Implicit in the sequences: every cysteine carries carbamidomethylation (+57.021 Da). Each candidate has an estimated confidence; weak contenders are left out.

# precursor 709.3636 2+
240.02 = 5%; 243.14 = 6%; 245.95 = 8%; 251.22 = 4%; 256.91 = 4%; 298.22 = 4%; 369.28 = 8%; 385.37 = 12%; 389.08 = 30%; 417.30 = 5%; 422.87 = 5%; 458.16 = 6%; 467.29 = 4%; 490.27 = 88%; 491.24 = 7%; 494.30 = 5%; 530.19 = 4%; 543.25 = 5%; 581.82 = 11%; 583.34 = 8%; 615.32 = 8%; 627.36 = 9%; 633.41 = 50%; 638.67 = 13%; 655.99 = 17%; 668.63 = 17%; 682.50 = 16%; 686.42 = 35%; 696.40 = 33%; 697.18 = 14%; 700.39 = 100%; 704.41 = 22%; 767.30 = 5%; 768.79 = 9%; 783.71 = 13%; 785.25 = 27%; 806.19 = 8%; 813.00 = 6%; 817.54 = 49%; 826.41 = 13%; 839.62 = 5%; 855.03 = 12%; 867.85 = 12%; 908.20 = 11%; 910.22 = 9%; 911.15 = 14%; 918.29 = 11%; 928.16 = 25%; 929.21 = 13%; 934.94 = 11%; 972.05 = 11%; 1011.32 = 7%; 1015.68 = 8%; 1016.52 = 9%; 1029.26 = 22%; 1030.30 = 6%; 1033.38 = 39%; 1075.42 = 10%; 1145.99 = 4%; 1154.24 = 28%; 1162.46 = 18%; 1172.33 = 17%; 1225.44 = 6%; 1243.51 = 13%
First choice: AALEDTLAE[+14.0157]TE[+14.0157]AR
How sure: 0.90
Modified residues: methylation on E9 and methylation on E11; Elemental formula: C59H100N16O24; Share of listed intensity explained: 58%; Backbone bonds with an ion: 10 of 12; Protein match: Keratin, type I cytoskeletal 19 (KRT19, P08727); Location: 318-330; Stretches of unproven order: A1-L3
Assignments: {"y2": 245.95, "y3": 389.08, "y4": 490.27, "y5": 633.41, "y6": 704.41, "y7": 817.54, "y8": 918.29, "y9": 1033.38, "y10": 1162.46, "y10++": 581.82, "b8": 785.25, "b9": 928.16, "b10": 1029.26, "b11": 1172.33, "b12": 1243.51, "b8-H2O": 767.30, "b9-H2O": 910.22, "b10-H2O": 1011.32, "b12-H2O": 1225.44, "precursor-H2O++": 700.39, "y4 13C": 491.24, "b9 13C": 929.21, "b10 13C": 1030.30}

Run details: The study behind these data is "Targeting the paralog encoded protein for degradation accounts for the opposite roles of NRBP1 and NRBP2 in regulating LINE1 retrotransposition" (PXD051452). The sample comes from Homo sapiens. Conditions of this sample: strain: MCF-7; material: cells; extract: immunoprecipitate, in-gel trypsin digest. Digestion protease: trypsin. Fragment tolerance: 0.5 m/z.